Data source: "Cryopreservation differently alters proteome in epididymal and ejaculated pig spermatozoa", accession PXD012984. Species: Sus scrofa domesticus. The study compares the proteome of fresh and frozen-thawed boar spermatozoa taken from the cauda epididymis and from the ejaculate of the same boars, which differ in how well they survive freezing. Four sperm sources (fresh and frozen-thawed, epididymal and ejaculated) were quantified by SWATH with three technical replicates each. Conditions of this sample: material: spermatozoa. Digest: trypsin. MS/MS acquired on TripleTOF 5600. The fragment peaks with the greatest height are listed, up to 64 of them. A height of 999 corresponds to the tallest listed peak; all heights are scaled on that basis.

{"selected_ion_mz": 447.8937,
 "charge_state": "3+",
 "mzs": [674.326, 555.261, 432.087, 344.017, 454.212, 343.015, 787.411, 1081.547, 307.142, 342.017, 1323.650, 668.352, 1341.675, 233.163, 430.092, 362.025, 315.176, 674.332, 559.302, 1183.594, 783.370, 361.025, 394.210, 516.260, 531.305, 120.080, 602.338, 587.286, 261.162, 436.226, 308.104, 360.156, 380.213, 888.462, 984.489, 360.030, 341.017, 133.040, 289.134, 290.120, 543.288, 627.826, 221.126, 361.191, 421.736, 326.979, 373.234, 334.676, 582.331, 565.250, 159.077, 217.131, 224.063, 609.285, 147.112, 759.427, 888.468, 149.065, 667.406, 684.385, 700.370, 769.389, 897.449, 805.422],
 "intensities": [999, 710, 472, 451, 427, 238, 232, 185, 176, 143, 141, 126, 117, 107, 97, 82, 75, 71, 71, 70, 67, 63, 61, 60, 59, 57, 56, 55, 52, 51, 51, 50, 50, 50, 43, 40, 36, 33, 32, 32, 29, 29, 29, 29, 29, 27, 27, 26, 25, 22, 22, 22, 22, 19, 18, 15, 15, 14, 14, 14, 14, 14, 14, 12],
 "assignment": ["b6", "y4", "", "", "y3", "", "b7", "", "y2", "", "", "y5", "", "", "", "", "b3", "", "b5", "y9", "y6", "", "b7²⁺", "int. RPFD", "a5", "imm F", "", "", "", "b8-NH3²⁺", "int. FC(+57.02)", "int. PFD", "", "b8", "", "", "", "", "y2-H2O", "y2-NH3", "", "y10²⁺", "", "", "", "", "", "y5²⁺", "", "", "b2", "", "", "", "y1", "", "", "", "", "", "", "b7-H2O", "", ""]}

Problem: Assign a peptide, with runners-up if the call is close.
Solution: SARPFDLTFC(+57.02)K [near certain]

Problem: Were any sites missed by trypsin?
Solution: Zero missed sites.

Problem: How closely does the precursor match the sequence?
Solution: That is an error of +3.4 ppm, since the calculated m/z is 447.8922.

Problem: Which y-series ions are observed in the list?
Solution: y1, y2, y3, y4, y5, y6, y9 and y10.